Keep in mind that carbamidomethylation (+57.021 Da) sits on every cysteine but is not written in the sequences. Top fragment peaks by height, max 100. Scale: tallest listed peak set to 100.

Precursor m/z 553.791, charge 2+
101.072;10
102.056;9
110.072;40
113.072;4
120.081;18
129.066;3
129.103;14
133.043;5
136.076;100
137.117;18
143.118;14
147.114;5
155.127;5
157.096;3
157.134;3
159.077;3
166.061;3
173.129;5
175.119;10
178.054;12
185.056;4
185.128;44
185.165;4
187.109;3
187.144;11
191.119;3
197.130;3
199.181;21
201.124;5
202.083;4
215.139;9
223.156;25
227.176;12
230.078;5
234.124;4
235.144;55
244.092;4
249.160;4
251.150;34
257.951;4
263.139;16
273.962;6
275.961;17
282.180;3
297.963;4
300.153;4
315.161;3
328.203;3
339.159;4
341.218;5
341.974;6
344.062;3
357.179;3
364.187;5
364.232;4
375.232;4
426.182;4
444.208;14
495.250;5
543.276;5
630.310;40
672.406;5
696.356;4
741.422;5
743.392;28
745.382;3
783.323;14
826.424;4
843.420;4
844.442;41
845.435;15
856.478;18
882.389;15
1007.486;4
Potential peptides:
1. VYTLSVSGDR(+10)	99%
PTMs: a heavy SILAC label on R10
Matched intensity: 46%
Cleavages seen: 8 of 9
Source protein: Mitotic checkpoint protein BUB3 (BUB3, O43684)
What each peak is:
| m/z | ion |
|---|---|
| 136.076 | immonium Y |
| 173.129 | int. LS-CO |
| 185.128 | y1 |
| 187.109 | int. SV |
| 187.144 | int. TL-CO |
| 197.130 | int. TL-H2O |
| 201.124 | int. LS |
| 215.139 | int. TL |
| 235.144 | a2 |
| 263.139 | b2 |
| 300.153 | y2 |
| 357.179 | y3 |
| 364.187 | b3 |
| 444.208 | y4 |
| 495.250 | y9-H2O++ |
| 543.276 | y5 |
| 630.310 | y6 |
| 743.392 | y7 |
| 826.424 | y8-H2O |
| 844.442 | y8 |

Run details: Sample conditions: organism: Homo sapiens; hepatitis C virus; strain: Huh7.5; material: cell lysate streptavidin pull-down; extract: biotinylated proteins, streptavidin enrichment, in-gel trypsin digest. Digestion: trypsin. MS/MS on Q Exactive, fragmentation by HCD.